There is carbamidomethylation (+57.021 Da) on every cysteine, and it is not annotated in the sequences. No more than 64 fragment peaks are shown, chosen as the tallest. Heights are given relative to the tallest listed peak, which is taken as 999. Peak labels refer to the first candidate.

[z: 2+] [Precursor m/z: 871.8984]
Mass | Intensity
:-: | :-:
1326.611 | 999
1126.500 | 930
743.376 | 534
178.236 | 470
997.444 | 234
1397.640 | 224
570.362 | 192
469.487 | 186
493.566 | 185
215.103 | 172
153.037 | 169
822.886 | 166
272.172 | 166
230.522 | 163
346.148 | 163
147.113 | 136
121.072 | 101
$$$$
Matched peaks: 147.11 = y1, 997.44 = y8, 1126.50 = y9, 1326.61 = y11, 1397.64 = y12, 215.10 = b2, 346.15 = b3
Possible peptides:
1. VDMATVESYREEADK (confidence 90%)
PTMs: none
Chemical formula: C72H115N19O29S
Calculated mass: 1741.7829 Da
Precursor error: -0.4 ppm
Explained intensity: 55%
Bonds covered: 6 of 14
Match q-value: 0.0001
Protein: Uncharacterized protein LOC113506337 isoform X1 (LOC113506337, A0A7E5WXF5)
Taxon: Trichoplusia ni
Stretches of unproven order: V1-D2, T5-V6, S8-D14

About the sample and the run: The study covers Spodoptera frugiperda and Trichoplusia ni. Conditions of this sample: strain: High Five; material: cells; extract: tryptic peptides, high pH reversed-phase prefractionated; method: MaxQuant Andromeda peak list, HCD FTMS. Peptides were generated by digestion with trypsin. Note that fragments of known charge are reported as if singly charged.